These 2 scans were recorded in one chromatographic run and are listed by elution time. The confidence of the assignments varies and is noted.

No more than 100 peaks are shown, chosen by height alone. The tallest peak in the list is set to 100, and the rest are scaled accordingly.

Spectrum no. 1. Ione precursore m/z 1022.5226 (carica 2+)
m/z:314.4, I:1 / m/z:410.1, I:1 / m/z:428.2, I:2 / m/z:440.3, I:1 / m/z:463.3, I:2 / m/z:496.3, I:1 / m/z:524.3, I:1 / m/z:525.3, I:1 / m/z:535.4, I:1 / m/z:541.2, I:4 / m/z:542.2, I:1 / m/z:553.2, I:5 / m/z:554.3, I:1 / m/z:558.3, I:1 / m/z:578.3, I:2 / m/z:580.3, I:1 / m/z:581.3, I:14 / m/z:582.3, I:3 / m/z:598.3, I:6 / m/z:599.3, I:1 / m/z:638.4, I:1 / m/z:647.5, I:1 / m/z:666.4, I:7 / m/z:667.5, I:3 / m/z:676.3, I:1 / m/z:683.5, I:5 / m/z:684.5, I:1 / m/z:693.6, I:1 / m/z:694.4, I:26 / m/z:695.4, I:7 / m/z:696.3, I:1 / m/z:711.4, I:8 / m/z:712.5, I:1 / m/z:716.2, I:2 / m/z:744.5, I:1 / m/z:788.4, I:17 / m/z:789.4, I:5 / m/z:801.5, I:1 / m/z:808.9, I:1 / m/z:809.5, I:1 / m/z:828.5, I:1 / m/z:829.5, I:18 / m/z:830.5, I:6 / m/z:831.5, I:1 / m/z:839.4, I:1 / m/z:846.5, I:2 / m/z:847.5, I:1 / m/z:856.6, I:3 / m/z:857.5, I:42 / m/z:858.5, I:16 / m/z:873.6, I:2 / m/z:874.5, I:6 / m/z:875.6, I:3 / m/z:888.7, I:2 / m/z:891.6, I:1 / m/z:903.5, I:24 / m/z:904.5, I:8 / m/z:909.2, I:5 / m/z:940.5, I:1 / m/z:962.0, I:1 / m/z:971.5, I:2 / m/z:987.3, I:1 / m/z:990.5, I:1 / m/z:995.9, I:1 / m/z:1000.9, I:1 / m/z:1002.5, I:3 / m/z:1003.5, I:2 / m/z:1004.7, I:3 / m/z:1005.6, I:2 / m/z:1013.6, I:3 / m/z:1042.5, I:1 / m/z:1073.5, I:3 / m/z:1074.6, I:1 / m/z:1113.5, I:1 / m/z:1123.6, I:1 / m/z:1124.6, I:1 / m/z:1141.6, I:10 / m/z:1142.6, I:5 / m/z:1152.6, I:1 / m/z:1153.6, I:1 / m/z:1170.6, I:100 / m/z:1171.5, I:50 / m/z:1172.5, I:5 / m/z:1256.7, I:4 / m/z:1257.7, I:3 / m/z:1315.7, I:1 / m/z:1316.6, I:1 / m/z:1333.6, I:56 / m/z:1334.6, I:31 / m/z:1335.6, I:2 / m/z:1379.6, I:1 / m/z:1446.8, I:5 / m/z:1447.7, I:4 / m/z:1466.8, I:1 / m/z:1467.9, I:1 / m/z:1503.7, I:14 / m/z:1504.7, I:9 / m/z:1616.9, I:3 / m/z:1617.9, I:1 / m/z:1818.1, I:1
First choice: (+57.02)-GIAELGIYPAVDPLDSNSR
Est. probability: 0.35
Fragment matches: 428.2: b4 | 541.2: b5 | 542.2: b5 M+1 | 581.3: b6-17 | 582.3: b6-17 M+1 | 598.3: b6 | 599.3: b6 M+1 | 683.5: a7 | 694.4: b7-17 | 695.4: b7-17 M+1 | 711.4: b7 | 712.5: b7 M+1 | 788.4: y7 | 789.4: y7 M+1 | 846.5: a8 | 857.5: b8-17 | 858.5: b8-17 M+1 | 873.6: y16^2+ | 874.5: b8 | 875.6: b8 M+1 | 903.5: y8 | 904.5: y8 M+1 | 909.2: y17^2+ | 1002.5: y9 | 1003.5: y9 M+1 | 1013.6: precursor-18^2+ | 1073.5: y10 | 1074.6: y10 M+1 | 1141.6: b11 | 1142.6: b11 M+1 | 1170.6: y11 | 1171.5: y11 M+1 | 1256.7: b12 | 1257.7: b12 M+1 | 1333.6: y12 | 1334.6: y12 M+1 | 1446.8: y13 | 1447.7: y13 M+1 | 1503.7: y14 | 1504.7: y14 M+1 | 1616.9: y15 | 1617.9: y15 M+1

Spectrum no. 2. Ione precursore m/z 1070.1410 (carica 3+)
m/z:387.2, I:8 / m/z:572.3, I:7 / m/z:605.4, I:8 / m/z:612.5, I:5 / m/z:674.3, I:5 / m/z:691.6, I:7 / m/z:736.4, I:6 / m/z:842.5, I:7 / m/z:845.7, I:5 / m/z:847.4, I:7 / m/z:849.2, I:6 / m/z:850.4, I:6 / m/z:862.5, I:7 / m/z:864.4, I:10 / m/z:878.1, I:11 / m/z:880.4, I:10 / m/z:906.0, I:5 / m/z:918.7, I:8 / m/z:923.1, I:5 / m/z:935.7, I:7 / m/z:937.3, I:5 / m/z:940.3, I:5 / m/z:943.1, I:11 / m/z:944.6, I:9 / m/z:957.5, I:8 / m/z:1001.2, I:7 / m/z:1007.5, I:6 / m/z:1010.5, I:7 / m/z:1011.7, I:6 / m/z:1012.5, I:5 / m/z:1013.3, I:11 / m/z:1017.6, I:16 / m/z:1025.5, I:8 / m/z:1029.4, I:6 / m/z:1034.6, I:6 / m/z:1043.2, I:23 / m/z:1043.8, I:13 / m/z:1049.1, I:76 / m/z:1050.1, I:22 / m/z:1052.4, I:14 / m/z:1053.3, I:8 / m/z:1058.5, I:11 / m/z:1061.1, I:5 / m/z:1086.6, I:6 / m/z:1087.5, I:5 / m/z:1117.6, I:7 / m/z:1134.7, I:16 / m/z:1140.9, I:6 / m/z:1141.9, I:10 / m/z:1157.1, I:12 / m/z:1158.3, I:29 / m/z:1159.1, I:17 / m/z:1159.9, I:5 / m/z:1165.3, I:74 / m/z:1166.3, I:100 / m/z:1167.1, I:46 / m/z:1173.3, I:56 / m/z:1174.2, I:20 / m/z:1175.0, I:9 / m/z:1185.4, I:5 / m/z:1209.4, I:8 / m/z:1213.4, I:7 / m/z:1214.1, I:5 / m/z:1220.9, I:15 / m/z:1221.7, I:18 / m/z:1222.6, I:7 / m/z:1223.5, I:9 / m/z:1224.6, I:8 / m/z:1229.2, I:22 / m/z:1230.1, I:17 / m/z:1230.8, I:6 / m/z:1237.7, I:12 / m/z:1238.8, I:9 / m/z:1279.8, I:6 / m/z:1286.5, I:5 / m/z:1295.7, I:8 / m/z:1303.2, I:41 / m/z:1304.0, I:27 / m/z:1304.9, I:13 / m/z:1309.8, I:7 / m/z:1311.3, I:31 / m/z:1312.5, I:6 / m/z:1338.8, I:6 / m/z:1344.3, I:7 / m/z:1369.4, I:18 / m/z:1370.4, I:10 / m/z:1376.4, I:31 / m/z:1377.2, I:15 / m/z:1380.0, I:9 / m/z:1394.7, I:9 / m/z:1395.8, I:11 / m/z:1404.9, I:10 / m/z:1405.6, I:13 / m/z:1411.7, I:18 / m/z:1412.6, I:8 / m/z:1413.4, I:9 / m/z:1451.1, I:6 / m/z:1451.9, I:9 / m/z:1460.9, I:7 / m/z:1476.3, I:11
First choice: not identified

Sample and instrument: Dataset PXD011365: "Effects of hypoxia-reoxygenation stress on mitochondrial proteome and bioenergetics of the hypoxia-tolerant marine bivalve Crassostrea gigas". The sample derives from Magallana gigas. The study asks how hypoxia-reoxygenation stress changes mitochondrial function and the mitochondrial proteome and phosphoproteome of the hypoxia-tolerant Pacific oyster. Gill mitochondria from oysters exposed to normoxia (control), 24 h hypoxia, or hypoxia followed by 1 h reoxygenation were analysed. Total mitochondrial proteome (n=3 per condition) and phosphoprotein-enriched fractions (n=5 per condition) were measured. Conditions of this sample: material: gill mitochondria; extract: phosphoprotein-enriched mitochondrial proteins. Peptides were generated by digestion with trypsin. The method of fragmentation was CID. Fragment m/z values are accurate only to about 0.5.